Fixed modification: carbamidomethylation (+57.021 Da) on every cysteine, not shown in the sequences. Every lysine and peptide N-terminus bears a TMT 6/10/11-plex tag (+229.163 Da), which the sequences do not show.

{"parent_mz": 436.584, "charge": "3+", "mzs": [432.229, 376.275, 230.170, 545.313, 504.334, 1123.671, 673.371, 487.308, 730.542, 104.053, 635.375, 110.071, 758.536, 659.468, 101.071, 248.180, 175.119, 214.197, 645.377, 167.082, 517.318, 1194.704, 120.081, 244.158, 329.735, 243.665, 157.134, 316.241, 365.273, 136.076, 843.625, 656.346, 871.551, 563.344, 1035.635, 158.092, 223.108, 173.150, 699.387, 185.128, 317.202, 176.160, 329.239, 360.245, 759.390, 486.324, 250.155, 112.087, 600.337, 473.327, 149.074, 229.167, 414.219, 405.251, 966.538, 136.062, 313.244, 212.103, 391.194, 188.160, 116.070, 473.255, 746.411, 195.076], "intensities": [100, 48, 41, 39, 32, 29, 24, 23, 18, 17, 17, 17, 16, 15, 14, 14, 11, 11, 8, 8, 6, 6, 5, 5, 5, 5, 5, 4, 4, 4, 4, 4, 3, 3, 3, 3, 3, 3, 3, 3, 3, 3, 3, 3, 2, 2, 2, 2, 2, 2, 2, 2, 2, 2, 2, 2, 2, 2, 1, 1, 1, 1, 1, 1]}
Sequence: SDLQMQK
Posterior probability: 99%
Modified residues: only the fixed ones; Formula: C50[13C]8H100N12[15N]2O17S; Calculated mass: 1306.7321 Da; Cleavages seen: 6 of 6; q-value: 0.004; Order not fixed by the main ion series: none
What each peak is: 101.071 = immonium Q, 104.053 = immonium M, 230.170 = whole tag, 244.158 = y2-NH3²⁺, 317.202 = b1, 376.275 = y1, 414.219 = b2-H2O, 432.229 = b2, 486.324 = y2-H2O, 487.308 = y2-NH3, 504.334 = y2, 517.318 = a3, 545.313 = b3, 635.375 = y3, 645.377 = a4, 656.346 = b4-NH3, 673.371 = b4, 746.411 = y4-NH3

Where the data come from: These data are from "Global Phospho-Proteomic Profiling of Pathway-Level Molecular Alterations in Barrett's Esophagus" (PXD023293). Species of origin: Homo sapiens. Conditions of this sample: material: esophageal biopsy; multiplexed: Barrett's esophagus, paired adjacent normal and non-Barrett's control biopsies. Digestion enzyme: trypsin. Run on Q Exactive HF-X. Where isotope peaks gave a fragment's charge, it was converted to its singly charged m/z.